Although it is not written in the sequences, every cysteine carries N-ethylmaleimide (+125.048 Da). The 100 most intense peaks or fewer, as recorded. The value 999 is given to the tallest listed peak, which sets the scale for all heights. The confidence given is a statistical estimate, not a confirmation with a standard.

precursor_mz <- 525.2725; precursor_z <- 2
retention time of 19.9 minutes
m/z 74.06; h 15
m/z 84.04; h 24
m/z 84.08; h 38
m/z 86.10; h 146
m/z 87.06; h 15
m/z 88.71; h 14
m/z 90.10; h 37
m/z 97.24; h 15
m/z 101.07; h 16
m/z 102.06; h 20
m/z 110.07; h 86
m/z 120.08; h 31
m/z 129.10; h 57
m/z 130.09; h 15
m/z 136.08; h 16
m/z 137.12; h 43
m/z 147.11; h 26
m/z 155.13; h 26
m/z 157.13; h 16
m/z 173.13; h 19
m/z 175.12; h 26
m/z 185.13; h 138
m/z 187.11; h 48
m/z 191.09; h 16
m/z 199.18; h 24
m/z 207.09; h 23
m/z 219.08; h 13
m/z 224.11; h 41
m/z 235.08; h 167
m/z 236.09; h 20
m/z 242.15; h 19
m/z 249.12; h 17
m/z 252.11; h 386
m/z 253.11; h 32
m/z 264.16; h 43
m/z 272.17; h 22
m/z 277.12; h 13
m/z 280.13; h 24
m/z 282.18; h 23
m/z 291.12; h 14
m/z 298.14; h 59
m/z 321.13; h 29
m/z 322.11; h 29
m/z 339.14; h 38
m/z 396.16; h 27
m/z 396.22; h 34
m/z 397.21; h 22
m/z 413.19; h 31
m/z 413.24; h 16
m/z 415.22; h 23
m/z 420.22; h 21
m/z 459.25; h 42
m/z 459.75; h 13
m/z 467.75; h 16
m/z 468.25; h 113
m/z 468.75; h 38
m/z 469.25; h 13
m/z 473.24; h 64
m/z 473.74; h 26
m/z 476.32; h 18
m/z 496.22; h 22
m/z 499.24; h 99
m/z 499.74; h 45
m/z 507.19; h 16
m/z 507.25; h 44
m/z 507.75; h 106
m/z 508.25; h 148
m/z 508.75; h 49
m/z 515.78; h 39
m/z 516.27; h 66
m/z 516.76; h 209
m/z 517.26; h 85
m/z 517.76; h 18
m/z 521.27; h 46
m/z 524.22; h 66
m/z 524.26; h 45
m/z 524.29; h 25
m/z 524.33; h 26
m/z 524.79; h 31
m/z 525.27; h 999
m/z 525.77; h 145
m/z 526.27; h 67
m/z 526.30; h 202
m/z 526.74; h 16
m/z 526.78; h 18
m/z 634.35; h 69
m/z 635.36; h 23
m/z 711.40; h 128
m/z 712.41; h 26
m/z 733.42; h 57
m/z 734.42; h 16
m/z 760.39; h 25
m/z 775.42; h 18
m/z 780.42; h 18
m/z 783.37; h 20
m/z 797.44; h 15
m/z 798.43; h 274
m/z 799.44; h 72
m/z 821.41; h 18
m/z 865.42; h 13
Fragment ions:
ion	m/z
y1 +R[+10.0083]	185.13
y3 +LD	413.24
y6 +GQL	711.40
y7 +S	798.43
y8++ +H	468.25
b2 +NH	252.11
b3 +S	339.14
b4 +G	396.16
b8	865.42
y7-H2O	780.42
y8-H2O++	459.25
b2-NH3	235.08
b3-H2O	321.13
b3-NH3	322.11
b5-NH3	507.19
a1	87.06
a2	224.11
parent-H2O++	516.27
parent-NH3++	516.76
int. QL	242.15
Q-NH3 immonium	84.04
L/I immonium	86.10
Q immonium	101.07
H immonium	110.07
b2-NH3 isotope	236.09
b2 isotope	253.11
y8-H2O++ isotope	459.75
y8++ isotope	468.75
y8++ 2nd isotope	469.25
parent-NH3++ isotope	517.26
parent-NH3++ 2nd isotope	517.76
y6 isotope	712.41
y7 isotope	799.44
ID: NHSGQLLDR[+10.0083]
Assignment confidence: 99%
Other candidates: none found
Modifications: a heavy SILAC label on R9
Chemical formula: C36[13C]6H70N12[15N]4O15
Precursor mass error: +1.4 ppm
Explained intensity: 40%
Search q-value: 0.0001
Measured neutral mass: 1048.530 Da

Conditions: Taxonomy: Drosophila melanogaster. Protease used: trypsin. MS instrument: Q Exactive Plus | fragmentation: HCD.